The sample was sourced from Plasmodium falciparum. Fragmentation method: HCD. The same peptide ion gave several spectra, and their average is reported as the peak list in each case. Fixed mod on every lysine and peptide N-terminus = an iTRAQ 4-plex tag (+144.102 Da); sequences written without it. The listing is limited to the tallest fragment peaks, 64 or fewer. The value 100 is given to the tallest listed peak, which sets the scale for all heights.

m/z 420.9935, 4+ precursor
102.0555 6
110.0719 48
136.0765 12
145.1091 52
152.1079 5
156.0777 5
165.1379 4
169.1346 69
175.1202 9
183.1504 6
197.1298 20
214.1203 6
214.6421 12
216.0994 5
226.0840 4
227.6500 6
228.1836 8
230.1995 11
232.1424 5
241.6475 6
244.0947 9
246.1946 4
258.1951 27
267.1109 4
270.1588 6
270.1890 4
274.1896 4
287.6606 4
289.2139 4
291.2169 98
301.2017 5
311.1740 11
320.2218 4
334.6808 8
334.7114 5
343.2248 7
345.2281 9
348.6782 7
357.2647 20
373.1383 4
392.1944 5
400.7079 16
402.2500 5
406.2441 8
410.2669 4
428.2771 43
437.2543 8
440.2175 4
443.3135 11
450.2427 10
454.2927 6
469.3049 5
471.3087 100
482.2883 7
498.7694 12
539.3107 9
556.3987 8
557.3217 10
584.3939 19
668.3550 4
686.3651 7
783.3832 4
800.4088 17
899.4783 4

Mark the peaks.
291.2169 y1+ | 428.2771 y2+ | 214.6421 y2++ | 557.3217 y3+ | 686.3651 y4+ | 800.4088 y5+ | 400.7079 y5++ | 899.4783 y6+ | 450.2427 y6++ | 498.7694 y7++ | 258.1951 b1+ | 357.2647 b2+ | 471.3087 b3+ | 584.3939 b4+ | 274.1896 y1-NH3+ | 410.2669 y2-H2O+ | 539.3107 y3-H2O+ | 270.1588 y3-H2O++ | 668.3550 y4-H2O+ | 334.6808 y4-H2O++ | 783.3832 y5-NH3+ | 392.1944 y5-NH3++ | 230.1995 a1+ | 443.3135 a3+ | 556.3987 a4+ | 169.1346 internal PV-CO | 197.1298 internal PV | 214.1203 internal VN | 216.0994 internal NE-CO | 226.0840 internal NE-H2O | 244.0947 internal NE | 267.1109 internal EH | 311.1740 internal PVN | 373.1383 internal NEE | 440.2175 internal PVNE | 102.0555 immonium E | 110.0719 immonium H | 145.1091 cleaved tag

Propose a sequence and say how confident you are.
IVNITPVNEEHK, firm, 99%

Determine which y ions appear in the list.
y1, y2, y3, y4, y5, y6 and y7.

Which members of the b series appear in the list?
b1, b2, b3 and b4.